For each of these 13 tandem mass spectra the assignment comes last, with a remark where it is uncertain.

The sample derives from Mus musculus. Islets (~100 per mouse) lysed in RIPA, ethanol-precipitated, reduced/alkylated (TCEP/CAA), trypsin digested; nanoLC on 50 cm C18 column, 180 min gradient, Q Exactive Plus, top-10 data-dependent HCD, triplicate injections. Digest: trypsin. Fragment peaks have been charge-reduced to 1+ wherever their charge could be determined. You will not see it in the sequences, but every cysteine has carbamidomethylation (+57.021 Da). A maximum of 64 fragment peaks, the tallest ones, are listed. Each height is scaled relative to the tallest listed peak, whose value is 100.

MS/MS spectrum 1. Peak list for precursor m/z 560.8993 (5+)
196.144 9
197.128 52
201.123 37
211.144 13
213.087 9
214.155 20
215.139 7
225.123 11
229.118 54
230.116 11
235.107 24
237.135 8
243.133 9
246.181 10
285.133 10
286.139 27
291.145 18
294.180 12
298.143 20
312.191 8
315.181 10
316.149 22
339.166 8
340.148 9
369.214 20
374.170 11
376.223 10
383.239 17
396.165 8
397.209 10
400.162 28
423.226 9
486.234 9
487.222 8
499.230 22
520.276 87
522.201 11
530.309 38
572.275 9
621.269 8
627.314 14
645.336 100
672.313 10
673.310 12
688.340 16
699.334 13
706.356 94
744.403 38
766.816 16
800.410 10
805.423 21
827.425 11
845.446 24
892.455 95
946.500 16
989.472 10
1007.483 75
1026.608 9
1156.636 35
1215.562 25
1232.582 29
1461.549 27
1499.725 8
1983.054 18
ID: QIDFWKPDSATQVKPLTTVDFHVK - fairly high, 90%
Chemical formula: C130H198N32O37
Precursor mass error: +0.2 ppm
Bond coverage: 9 of 23
Protein match: Carboxypeptidase B (Cpb1, B2RS76)
Species: Mus musculus
Fragment ions:
246.181 y2+
383.239 y3+
530.309 y4+
645.336 y5+
744.403 y6+
845.446 y7+
423.226 y7++
946.500 y8+
1156.636 y10+
1983.054 y18+
225.123 b2-NH3+
339.166 b3-H2O+
340.148 b3-NH3+
486.234 b4-H2O+
487.222 b4-NH3+
672.313 b5-H2O+
800.410 b6-H2O+
1499.725 b13-NH3+
214.155 a2+
294.180 PLT-H2O internal
312.191 PLT internal
316.149 TVD internal
400.162 DFH internal
499.230 VDFH internal

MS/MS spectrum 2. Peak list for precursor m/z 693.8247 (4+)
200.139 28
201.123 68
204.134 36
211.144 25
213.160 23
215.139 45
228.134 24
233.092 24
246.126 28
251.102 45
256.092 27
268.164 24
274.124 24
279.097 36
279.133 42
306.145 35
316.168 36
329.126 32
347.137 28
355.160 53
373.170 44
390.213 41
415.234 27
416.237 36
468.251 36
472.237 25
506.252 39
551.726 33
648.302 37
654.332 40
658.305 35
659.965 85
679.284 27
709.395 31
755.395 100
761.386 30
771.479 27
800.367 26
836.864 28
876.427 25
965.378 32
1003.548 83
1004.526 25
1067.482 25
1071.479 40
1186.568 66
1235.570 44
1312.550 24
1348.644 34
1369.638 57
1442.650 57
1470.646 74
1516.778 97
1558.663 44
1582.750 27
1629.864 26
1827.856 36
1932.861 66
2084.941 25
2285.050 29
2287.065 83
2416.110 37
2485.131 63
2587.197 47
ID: GQTAESLEEHNLDICADKIEEWGK - fairly high, 90%
Chemical formula: C117H182N32O44S
Precursor mass error: -0.4 ppm
Bond coverage: 8 of 23
Protein match: NADPH oxidase 2 (Cybb, Q61093)
Species: Mus musculus
Fragment ions:
204.134 y2+
390.213 y3+
648.302 y5+
761.386 y6+
1235.570 y10+
1348.644 y11+
1827.856 y15+
2587.197 y22+

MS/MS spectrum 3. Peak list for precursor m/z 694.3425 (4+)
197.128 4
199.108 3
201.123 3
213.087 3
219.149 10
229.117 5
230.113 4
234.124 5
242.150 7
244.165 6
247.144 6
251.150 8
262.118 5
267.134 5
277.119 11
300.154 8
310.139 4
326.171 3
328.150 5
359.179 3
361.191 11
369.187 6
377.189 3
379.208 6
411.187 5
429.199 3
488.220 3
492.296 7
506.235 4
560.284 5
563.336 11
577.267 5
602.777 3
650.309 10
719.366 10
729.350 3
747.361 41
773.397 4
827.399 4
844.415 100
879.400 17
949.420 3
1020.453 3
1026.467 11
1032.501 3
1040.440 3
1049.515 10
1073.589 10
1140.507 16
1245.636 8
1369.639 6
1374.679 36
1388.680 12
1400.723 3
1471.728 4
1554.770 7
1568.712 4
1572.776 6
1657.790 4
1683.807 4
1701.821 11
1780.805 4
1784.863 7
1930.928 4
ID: ADDPHFRPLPVEPTETQPPSAETSR - fairly high, 90%
Chemical formula: C120H184N34O42
Precursor mass error: +3.7 ppm
Bond coverage: 9 of 24
Protein match: Rab effector Noc2 (Rph3al, Q768S4)
Species: Mus musculus
Fragment ions:
650.309 y6+
747.361 y7+
844.415 y8+
1049.515 b9+
1245.636 b11+
1374.679 b12+
1471.728 b13+
1572.776 b14+
1701.821 b15+
1930.928 b17+
729.350 y7-H2O+
411.187 b7-H2O++
1554.770 b14-H2O+
1683.807 b15-H2O+
1784.863 b16-H2O+
197.128 PV internal
199.108 PT internal
201.123 VE-CO internal
213.087 DP internal
229.117 VE internal
230.113 TQ internal
310.139 EPT-H2O internal
326.171 PVE internal
328.150 EPT internal
429.199 PTET internal

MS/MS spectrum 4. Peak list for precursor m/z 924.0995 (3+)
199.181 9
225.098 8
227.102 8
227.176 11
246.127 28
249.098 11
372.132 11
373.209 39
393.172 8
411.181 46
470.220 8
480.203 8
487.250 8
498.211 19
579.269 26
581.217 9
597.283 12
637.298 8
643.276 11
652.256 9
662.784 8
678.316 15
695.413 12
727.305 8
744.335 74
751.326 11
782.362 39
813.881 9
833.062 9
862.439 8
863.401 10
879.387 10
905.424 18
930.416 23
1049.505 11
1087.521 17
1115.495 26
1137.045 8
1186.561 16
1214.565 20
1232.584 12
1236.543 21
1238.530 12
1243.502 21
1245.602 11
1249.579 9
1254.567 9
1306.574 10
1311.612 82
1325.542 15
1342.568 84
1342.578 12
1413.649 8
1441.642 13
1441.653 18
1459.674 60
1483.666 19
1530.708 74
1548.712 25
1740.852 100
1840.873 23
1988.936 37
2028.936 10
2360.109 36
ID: CLHSVGQPLTGHGDPVGQWPCNPEK - high, 99%
Chemical formula: C119H180N36O37S2
Precursor mass error: +0.5 ppm
Bond coverage: 13 of 24
Protein match: Phosphoenolpyruvate carboxykinase [GTP], mitochondrial (Pck2, Q8BH04)
Species: Mus musculus
Fragment ions:
373.209 y3+
487.250 y4+
744.335 y6+
930.416 y7+
1115.495 y9+
1214.565 y10+
1311.612 y11+
1483.666 y13+
1988.936 y18+
1137.045 y21++
2360.109 y22+
833.062 y23+++
411.181 b3+
498.211 b4+
597.283 b5+
782.362 b7+
1459.674 b14+
1840.873 b18+
470.220 y4-NH3+
727.305 y6-NH3+
393.172 b3-H2O+
480.203 b4-H2O+
579.269 b5-H2O+
1441.653 b14-H2O+
246.127 a2+
225.098 HS internal
227.102 PE internal
372.132 PCN internal

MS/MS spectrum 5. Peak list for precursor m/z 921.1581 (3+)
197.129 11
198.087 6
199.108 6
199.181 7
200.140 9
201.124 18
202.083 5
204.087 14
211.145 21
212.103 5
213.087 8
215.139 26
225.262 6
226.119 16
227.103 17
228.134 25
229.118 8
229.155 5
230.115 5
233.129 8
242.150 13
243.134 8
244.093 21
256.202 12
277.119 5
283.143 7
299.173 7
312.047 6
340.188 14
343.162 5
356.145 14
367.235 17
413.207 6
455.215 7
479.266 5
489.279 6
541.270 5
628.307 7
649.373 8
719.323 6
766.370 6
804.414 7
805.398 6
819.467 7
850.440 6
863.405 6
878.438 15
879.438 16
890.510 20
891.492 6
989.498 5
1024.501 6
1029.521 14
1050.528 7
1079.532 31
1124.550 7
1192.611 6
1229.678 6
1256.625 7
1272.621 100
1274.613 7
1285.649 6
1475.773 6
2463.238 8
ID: DHLIGIGIAPLEFLPGENADSLGLSGR - fairly high, 90%
Chemical formula: C123H197N33O39
Precursor mass error: +2.8 ppm
Bond coverage: 9 of 26
Protein match: Iron-responsive element-binding protein 2 (Ireb2, Q811J3)
Species: Mus musculus
Fragment ions:
489.279 y5+
804.414 y8+
989.498 y10+
1272.621 y13+
479.266 b4+
649.373 b6+
819.467 b8+
890.510 b9+
1229.678 b12+
628.307 y13-NH3++
879.438 y17-NH3++
1285.649 b26-NH3++
228.134 GIG internal
242.150 GIA internal
340.188 PLE internal

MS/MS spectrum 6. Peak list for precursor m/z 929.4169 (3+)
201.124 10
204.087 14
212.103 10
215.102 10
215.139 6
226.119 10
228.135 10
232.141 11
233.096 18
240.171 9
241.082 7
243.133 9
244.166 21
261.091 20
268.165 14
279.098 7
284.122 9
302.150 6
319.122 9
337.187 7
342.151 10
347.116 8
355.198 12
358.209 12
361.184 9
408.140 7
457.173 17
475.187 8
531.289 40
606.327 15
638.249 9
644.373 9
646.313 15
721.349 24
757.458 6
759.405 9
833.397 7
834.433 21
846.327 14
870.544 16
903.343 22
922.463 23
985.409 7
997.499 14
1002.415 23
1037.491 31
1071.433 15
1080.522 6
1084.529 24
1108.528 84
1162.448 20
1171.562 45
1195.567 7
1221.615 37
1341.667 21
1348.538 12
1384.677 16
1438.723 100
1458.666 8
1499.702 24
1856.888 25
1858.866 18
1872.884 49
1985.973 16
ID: NPEGGDFEGVCWPGLSSYLDFTNPK - high, 99%
Chemical formula: C125H176N30O41S
Precursor mass error: -1.5 ppm
Bond coverage: 15 of 24
Protein match: Neutral alpha-glucosidase C (Ganc, Q8BVW0)
Species: Mus musculus
Fragment ions:
244.166 y2+
358.209 y3+
606.327 y5+
721.349 y6+
361.184 y6++
834.433 y7+
997.499 y8+
1084.529 y9+
1171.562 y10+
1341.667 y12+
1438.723 y13+
212.103 b2+
846.327 b8+
903.343 b9+
1002.415 b10+
1162.448 b11+
1348.538 b12+
268.165 PGL internal
284.122 PEG internal
355.198 PGLS internal

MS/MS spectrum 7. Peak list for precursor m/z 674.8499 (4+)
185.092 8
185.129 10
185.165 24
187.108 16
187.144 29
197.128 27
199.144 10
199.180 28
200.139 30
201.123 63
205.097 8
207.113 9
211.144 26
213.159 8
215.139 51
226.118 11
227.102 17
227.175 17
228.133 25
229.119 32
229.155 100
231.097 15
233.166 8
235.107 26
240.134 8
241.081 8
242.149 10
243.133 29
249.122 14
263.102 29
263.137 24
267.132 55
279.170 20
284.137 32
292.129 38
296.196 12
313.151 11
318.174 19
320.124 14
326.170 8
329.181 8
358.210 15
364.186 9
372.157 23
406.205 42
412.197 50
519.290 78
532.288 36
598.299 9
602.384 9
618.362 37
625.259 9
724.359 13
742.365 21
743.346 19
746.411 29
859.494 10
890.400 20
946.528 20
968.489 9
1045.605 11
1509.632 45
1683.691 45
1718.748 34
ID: VVGGQEATPNTWPWQVSLQVLSSGR - fairly high, 90%
Chemical formula: C120H186N34O37
Precursor mass error: -0.5 ppm
Bond coverage: 9 of 24
Protein match: Chymotrypsin-like elastase family member 2A (Cela2a, P05208)
Species: Mus musculus
Fragment ions:
406.205 y4+
519.290 y5+
618.362 y6+
746.411 y7+
859.494 y8+
946.528 y9+
1045.605 y10+
199.144 b2+
742.365 b8+
724.359 b8-H2O+

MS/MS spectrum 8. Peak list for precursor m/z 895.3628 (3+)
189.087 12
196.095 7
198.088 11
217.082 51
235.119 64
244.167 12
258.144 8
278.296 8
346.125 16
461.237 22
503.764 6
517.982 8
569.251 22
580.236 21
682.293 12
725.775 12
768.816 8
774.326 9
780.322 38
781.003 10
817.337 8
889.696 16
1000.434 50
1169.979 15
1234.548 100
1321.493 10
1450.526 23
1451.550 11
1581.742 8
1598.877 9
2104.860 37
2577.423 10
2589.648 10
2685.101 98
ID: SEEPHSEESHGDEPHGEESHGQEK - fairly high, 90%
Chemical formula: C107H154N34O48
Precursor mass error: +0.4 ppm
Bond coverage: 8 of 23
Protein match: Paternally-expressed gene 3 protein (Peg3, Q3URU2)
Species: Mus musculus
Fragment ions:
461.237 y4+
1000.434 y9+
569.251 y10++
1234.548 y11+
682.293 y12++
2104.860 y19+
1169.979 y21++
780.322 y21+++
217.082 b2+
346.125 b3+
580.236 b5+
1321.493 b12+
1450.526 b13+
725.775 b13++
258.144 y2-H2O+
189.087 a2+
889.696 parent-NH3+++
235.119 PH internal

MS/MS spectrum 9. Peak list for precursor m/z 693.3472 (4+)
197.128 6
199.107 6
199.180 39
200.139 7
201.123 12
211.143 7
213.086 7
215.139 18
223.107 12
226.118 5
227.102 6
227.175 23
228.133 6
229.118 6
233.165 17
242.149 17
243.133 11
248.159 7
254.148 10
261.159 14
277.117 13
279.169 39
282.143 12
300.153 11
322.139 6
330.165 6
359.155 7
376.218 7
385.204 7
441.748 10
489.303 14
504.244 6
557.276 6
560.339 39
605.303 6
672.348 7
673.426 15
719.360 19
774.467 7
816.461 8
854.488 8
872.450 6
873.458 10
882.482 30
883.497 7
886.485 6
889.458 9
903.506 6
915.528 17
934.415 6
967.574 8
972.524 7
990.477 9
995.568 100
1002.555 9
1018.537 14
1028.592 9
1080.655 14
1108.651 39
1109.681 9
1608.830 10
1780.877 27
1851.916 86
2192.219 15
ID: YGTISPEEGVSYLENLDETIALQTK - fairly high, 90%
Chemical formula: C122H192N28O45
Precursor mass error: +0.0 ppm
Bond coverage: 10 of 24
Protein match: Secretogranin-3 (Scg3, P47867)
Species: Mus musculus
Fragment ions:
248.159 y2+
376.218 y3+
489.303 y4+
560.339 y5+
673.426 y6+
774.467 y7+
903.506 y8+
1018.537 y9+
322.139 b3+
934.415 b9+
886.485 y8-NH3+
504.244 b5-H2O+

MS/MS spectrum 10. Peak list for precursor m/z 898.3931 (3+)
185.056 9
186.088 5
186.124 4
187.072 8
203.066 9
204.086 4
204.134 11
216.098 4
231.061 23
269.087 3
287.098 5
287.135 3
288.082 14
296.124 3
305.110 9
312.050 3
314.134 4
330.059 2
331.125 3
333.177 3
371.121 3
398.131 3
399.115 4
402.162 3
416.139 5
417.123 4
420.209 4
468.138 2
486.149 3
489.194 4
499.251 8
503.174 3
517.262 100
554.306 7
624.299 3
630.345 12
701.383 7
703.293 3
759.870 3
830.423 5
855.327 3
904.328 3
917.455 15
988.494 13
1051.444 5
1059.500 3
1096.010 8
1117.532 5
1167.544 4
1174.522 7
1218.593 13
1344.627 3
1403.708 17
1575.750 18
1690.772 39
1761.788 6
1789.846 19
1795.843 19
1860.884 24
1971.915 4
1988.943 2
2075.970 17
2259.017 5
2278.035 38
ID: DDGQSDSQAVDGDGKTEASEALPSEGK - high, 99%
Chemical formula: C106H169N31O51
Precursor mass error: -0.3 ppm
Bond coverage: 23 of 26
Protein match: Chromogranin-A (Chga, P26339)
Species: Mus musculus
Fragment ions:
204.134 y2+
333.177 y3+
420.209 y4+
517.262 y5+
630.345 y6+
701.383 y7+
830.423 y8+
917.455 y9+
988.494 y10+
1117.532 y11+
1218.593 y12+
1403.708 y14+
759.870 y15++
1575.750 y16+
1690.772 y17+
1789.846 y18+
1860.884 y19+
1988.943 y20+
2075.970 y21+
1096.010 y22++
2278.035 y23+
231.061 b2+
288.082 b3+
416.139 b4+
503.174 b5+
904.328 b9+
186.124 y2-H2O+
499.251 y5-H2O+
1971.915 y20-NH3+
398.131 b4-H2O+
399.115 b4-NH3+
486.149 b5-NH3+
203.066 a2+
186.088 GQ internal
187.072 EG internal
216.098 QS internal
287.135 SQA internal
296.124 PSE-H2O internal
314.134 PSE internal
331.125 QSD internal
402.162 DSQA internal

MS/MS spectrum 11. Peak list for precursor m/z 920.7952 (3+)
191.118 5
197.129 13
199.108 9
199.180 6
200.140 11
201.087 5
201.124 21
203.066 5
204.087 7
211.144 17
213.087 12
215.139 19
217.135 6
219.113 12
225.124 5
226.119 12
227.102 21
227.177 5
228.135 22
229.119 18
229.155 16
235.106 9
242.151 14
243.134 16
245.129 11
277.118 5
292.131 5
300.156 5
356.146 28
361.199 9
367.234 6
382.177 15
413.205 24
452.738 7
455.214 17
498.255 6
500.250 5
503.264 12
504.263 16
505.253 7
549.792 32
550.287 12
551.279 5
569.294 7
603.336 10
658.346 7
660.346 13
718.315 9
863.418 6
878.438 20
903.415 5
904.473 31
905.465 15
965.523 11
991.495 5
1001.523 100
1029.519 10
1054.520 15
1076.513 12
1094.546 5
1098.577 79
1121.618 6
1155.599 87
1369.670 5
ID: FAYAPSALEGSPSLDVGPPPFGLEWR - fairly high, 90%
Chemical formula: C130H186N30O37
Precursor mass error: +1.5 ppm
Bond coverage: 8 of 25
Protein match: Tapasin (Tapbp, Q91WI5)
Species: Mus musculus
Fragment ions:
361.199 y2+
660.346 y5+
904.473 y7+
452.738 y7++
1001.523 y8+
1098.577 y9+
549.792 y9++
1155.599 y10+
219.113 b2+
382.177 b3+
569.294 y10-H2O++
1076.513 b11-H2O+
191.118 a2+
201.124 SL internal
215.139 LE-CO internal
217.135 PF-CO internal
225.124 LE-H2O internal
229.119 LD internal
235.106 AY internal
243.134 LE internal
245.129 PF internal
300.156 LEG internal
413.205 PSLD internal
498.255 PSALE internal

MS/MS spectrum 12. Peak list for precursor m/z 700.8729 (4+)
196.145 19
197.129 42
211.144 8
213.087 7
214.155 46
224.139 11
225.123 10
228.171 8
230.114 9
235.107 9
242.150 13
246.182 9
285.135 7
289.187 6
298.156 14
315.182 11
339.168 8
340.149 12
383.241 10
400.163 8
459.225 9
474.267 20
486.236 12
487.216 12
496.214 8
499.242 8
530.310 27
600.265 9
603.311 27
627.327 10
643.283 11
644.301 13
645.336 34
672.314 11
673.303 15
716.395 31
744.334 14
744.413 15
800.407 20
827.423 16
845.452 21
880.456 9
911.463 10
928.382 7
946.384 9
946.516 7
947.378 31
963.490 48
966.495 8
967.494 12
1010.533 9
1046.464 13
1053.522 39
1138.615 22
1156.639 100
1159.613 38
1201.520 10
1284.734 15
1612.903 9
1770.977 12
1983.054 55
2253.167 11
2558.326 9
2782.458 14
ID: QIDFWKPDSATQVKPLTTVDFHVK - high, 99%
Chemical formula: C130H198N32O37
Precursor mass error: +1.0 ppm
Bond coverage: 11 of 23
Protein match: Carboxypeptidase B (Cpb1, B2RS76)
Species: Mus musculus
Fragment ions:
246.182 y2+
383.241 y3+
530.310 y4+
645.336 y5+
845.452 y7+
1156.639 y10+
1284.734 y11+
1612.903 y14+
1770.977 y16+
1983.054 y18+
242.150 b2+
228.171 y2-H2O+
627.327 y5-H2O+
224.139 b2-H2O+
225.123 b2-NH3+
339.168 b3-H2O+
340.149 b3-NH3+
486.236 b4-H2O+
487.216 b4-NH3+
672.314 b5-H2O+
673.303 b5-NH3+
800.407 b6-H2O+
2253.167 b20-H2O+
214.155 a2+
211.144 PL internal
213.087 PD internal
230.114 TQ internal
285.135 FH internal
315.182 WK internal
400.163 DFH internal
600.265 PDSATQ internal

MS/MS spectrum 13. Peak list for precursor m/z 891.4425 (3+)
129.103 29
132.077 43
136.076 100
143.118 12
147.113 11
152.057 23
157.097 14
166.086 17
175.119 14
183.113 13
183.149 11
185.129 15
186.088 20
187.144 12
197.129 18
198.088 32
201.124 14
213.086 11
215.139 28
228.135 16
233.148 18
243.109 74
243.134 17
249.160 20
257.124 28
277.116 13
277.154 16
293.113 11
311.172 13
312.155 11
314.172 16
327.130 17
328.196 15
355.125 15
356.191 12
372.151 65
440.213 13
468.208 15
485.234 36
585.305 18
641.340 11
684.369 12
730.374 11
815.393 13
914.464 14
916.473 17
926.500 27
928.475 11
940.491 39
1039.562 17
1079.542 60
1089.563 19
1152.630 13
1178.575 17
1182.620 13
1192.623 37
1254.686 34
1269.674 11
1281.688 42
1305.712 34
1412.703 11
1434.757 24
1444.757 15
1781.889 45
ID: not identified